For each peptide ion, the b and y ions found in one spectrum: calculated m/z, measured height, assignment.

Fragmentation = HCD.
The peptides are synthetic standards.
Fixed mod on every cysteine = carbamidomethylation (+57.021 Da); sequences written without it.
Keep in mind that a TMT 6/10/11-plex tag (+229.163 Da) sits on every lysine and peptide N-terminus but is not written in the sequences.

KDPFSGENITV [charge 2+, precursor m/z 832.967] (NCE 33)
1333.72 : 4 b8
1219.67 : 2 b7
963.48 : 3 y9
946.58 : 2 b4
774.43 : 19 b10^2+
723.90 : 43 b9^2+
702.46 : 22 b2
667.36 : 100 b8^2+
610.34 : 20 b7^2+
587.43 : 3 b1
545.82 : 3 b6^2+
517.31 : 3 b5^2+
219.13 : 6 y2

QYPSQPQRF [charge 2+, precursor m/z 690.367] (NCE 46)
1058.55 : 4 b7
1022.51 : 10 y8
859.44 : 20 y7
833.44 : 8 b5
705.38 : 16 b4
618.34 : 5 b3
547.30 : 20 y4
521.29 : 77 b2
358.23 : 100 b1
322.19 : 6 y2
166.09 : 5 y1

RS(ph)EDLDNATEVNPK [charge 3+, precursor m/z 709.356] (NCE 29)
1101.61 : 4 y8
1025.45 : 3 b6
987.57 : 5 y7
916.53 : 11 y6
827.37 : 22 b12^2+
815.48 : 10 y5
770.35 : 20 b11^2+
720.81 : 42 b10^2+
686.44 : 23 y4
665.36 : 8 y10^2+
656.29 : 6 b9^2+
605.77 : 26 b8^2+
587.37 : 48 y3
570.25 : 25 b7^2+
513.23 : 30 b6^2+
473.33 : 100 y2
455.72 : 4 b5^2+
399.17 : 17 b4^2+
386.27 : 4 b1
376.28 : 36 y1
294.19 : 4 y3^2+
237.17 : 9 y2^2+

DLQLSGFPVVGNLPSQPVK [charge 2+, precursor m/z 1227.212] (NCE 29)
1996.14 : 1 y17
1979.08 : 2 b17
1882.03 : 13 b16
1868.08 : 4 y16
1755.00 : 15 y15
1667.97 : 11 y14
1666.94 : 1 b14
1610.95 : 5 y13
1569.88 : 42 b13
1463.88 : 65 y12
1456.80 : 18 b12
1366.83 : 3 y11
1342.76 : 6 b11
1285.74 : 34 b10
1267.76 : 21 y10
1186.67 : 26 b9
1168.69 : 43 y9
1111.67 : 7 y8
1087.60 : 4 b8
997.62 : 13 y7
990.55 : 100 b7
884.54 : 93 y6
843.48 : 22 b6
786.46 : 23 b5
732.44 : 3 y12^2+
700.46 : 10 y4
699.42 : 27 b4
586.34 : 25 b3
572.40 : 73 y3
475.34 : 3 y2
458.28 : 9 b2
376.28 : 29 y1
345.20 : 12 b1

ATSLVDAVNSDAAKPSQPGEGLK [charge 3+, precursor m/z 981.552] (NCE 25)
1802.01 : 2 b14
1444.75 : 4 b13
1373.71 : 2 b12
1321.72 : 7 y22^2+
1302.67 : 19 b11
1284.19 : 8 b22^2+
1271.20 : 3 y21^2+
1227.68 : 4 y20^2+
1199.14 : 8 b20^2+
1171.14 : 7 y19^2+
1141.64 : 44 y9
1134.62 : 2 b19^2+
1121.61 : 11 y18^2+
1064.09 : 28 y17^2+
1057.58 : 32 b17^2+
1028.58 : 4 y16^2+
993.55 : 3 b16^2+
986.57 : 8 b8
979.04 : 11 y15^2+
922.02 : 4 y14^2+
901.51 : 100 b14^2+
887.50 : 10 b7
878.50 : 4 y13^2+
829.50 : 25 y6
820.99 : 50 y12^2+
816.47 : 17 b6
785.47 : 6 y11^2+
749.95 : 10 y10^2+
701.44 : 7 b5
602.37 : 6 b4
571.32 : 4 y9^2+
546.38 : 9 y3
489.29 : 3 b3
402.26 : 3 b2
376.28 : 10 y1
301.21 : 5 b1

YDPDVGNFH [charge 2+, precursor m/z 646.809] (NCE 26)
1137.54 : 66 b8
990.47 : 62 b7
876.43 : 21 b6
819.41 : 17 b5
785.36 : 34 y7
720.34 : 67 b4
573.28 : 33 y5
508.26 : 73 b2
474.21 : 11 y4
417.19 : 4 y3
393.23 : 4 b1
303.15 : 25 y2
156.08 : 100 y1

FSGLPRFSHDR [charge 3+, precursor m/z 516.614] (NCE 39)
687.36 : 16 b10^2+
661.31 : 21 y5
634.38 : 29 b4
629.85 : 3 b9^2+
586.30 : 4 y10^2+
561.32 : 8 b8^2+
521.29 : 66 b3
514.24 : 13 y4
464.27 : 18 b2
457.73 : 3 y7^2+
444.27 : 7 b6^2+
427.20 : 5 y3
377.24 : 13 b1
290.15 : 7 y2
214.11 : 2 y3^2+
175.12 : 100 y1

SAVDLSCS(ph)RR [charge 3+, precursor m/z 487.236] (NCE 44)
802.45 : 1 b6
715.42 : 4 b5
602.33 : 100 b4
487.31 : 34 b3
388.24 : 63 b2
331.22 : 1 y2
317.20 : 21 b1
175.12 : 41 y1
166.11 : 7 y2^2+

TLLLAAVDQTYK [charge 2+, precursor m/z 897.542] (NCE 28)
1463.87 : 4 y11
1418.81 : 1 b11
1350.78 : 6 y10
1255.75 : 4 b10
1237.70 : 17 y9
1154.70 : 5 b9
1124.61 : 32 y8
1053.58 : 30 y7
1026.64 : 29 b8
982.54 : 24 y6
911.61 : 29 b7
883.47 : 44 y5
812.54 : 46 b6
768.45 : 66 y4
741.51 : 66 b5
670.47 : 87 b4
640.39 : 21 y3
557.39 : 100 b3
539.34 : 31 y2
444.30 : 64 b2
376.28 : 55 y1
331.22 : 48 b1